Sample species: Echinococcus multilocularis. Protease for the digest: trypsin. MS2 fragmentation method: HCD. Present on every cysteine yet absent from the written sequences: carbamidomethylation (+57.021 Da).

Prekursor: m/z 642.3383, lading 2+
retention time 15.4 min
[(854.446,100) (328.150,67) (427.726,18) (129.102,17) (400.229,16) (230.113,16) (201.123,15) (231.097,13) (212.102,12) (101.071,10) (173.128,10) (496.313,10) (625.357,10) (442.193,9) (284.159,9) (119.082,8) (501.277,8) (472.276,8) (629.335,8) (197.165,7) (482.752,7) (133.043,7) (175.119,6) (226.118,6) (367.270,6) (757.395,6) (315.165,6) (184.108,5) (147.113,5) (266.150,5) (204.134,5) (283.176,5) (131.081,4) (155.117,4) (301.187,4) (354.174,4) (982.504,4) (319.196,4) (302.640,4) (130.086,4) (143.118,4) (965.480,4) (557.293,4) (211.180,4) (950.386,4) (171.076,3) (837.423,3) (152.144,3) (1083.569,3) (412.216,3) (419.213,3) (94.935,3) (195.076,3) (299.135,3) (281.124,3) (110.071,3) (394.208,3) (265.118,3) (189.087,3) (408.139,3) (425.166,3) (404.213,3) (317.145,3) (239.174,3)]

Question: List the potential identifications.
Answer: LSTQPQQTPQR
Probability correct: 99%
Competing matches: none

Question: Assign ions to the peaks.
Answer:
ion	m/z
y1 +R	175.119
y3 +PQ	400.229
y4 +T	501.277
y5 +Q	629.335
y6 +Q	757.395
y7 +P	854.446
y7 2+	427.726
y8 +Q	982.504
b2 +LS	201.123
y7-NH3	837.423
y7-NH3 2+	419.213
y8-NH3	965.480
y8-H2O 2+	482.752
b3-H2O	284.159
b4-H2O	412.216
a2	173.128
int. ST-H2O	171.076
int. ST	189.087
int. TQ-H2O	212.102
int. QP	226.118
int. TQ	230.113
int. STQ-H2O	299.135
int. STQ	317.145
int. QPQ	354.174
imm(Q)	101.071

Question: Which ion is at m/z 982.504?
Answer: m/z: 982.504 | Ion: y8 | Description: the last 8 residues (QPQQTPQR), charge 1+

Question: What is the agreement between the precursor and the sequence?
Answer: Calc. m/z 642.3388, error -0.7 ppm.

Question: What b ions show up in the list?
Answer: b2.